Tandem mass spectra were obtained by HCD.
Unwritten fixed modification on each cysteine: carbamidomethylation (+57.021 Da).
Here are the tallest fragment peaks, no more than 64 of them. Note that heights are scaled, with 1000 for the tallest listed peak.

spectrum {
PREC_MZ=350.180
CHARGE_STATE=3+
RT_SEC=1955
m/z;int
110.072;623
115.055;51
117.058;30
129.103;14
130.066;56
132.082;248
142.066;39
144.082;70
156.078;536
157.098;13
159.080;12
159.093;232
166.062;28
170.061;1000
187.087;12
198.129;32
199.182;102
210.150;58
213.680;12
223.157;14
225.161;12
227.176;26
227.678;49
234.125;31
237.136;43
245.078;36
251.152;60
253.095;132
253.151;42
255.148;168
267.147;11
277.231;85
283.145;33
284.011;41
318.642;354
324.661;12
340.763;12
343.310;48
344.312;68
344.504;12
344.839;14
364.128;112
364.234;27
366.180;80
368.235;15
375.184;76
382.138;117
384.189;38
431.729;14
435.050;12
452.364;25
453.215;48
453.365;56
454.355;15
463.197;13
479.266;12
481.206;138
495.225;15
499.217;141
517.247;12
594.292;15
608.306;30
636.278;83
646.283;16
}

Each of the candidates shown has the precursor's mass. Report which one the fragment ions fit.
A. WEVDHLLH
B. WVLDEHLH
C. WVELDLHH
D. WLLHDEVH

WLLHDEVH, choice D.

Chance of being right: 0.99
Assigned peaks:
- imm. H, 110.072
- y1, 156.078
- y5++, 318.642
- imm. W, 159.093
- y2, 255.148
- y4, 499.217
- y4-H2O, 481.206
- int. HD, 253.095
- int. HDE, 382.138
- int. HDE-H2O, 364.128
- int. LL-CO, 199.182
- y5, 636.278
- y3-H2O, 366.180
- y6++, 375.184
- int. LH, 251.152
- y2-H2O, 237.136
- y3, 384.189
- int. DE, 245.078
- int. LLH, 364.234
- int. LL, 227.176
- int. LHDE, 495.225
- parent-NH3+++ isotope, 344.839
- y7++, 431.729
- int. LH-CO, 223.157
- int. LLHD, 479.266
- parent-NH3+++, 344.504